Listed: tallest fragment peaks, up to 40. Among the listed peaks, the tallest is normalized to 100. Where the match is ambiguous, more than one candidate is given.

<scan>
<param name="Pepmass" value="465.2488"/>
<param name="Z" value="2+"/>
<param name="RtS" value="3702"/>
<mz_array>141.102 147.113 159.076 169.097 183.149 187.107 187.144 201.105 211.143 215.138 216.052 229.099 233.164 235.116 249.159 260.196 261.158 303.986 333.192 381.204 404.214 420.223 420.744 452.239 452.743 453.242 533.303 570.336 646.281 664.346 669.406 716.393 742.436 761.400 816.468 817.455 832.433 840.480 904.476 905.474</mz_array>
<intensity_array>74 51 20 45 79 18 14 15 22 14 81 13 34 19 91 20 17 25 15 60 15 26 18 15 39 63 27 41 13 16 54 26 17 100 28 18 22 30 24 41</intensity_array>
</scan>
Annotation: 147.113 [y1] | 333.192 [y2] | 420.223 [y3] | 533.303 [y4] | 664.346 [y5] | 761.400 [y6] | 381.204 [y6++] | 832.433 [y7] | 169.097 [b2] | 141.102 [a2]
Peptide: PAPMISWK
Confidence: 99%
Error: -1.1 ppm; Intensity explained: 32%; Bonds covered: 7 of 7; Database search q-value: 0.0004; Precursor neutral mass: 928.483 Da; Order taken from the database: none

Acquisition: Derived from Bos taurus. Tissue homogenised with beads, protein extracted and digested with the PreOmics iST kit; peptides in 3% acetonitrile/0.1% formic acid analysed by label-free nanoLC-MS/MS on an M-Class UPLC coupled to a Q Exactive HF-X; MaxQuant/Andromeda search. enzyme=trypsin. Fragmentation was carried out by HCD.